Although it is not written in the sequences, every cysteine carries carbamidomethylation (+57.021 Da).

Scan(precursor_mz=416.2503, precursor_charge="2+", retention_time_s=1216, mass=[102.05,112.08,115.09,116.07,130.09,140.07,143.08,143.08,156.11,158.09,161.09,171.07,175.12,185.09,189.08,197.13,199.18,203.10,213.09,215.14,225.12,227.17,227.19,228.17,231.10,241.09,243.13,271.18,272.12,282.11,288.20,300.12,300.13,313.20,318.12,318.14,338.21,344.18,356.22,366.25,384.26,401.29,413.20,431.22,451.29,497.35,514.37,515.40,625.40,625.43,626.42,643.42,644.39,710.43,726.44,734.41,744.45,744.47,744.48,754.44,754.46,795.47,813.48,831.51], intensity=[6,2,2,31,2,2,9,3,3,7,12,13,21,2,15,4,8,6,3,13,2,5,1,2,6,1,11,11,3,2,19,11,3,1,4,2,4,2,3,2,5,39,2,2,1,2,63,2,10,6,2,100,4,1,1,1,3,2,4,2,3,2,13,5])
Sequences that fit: none found
Precursor neutral mass: 830.486 Da

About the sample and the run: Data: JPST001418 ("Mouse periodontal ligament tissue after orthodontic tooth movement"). The sample derives from Mus musculus. PFA-fixed, EDTA-decalcified cryosections, laser microdissection; SDS extraction, in-gel trypsin digestion; nanoLC C18 40-min gradient on TripleTOF 5600+, data-dependent acquisition, triplicate injections; Mascot search, spectral counting. Conditions of this sample: strain: C57BL/6J; material: periodontal ligament, mesial side (compression); treatment: orthodontic tooth movement (Ni-Ti coil spring, 25 gf); time: 14 days. For digestion, trypsin was used. Acquired on TripleTOF 5600.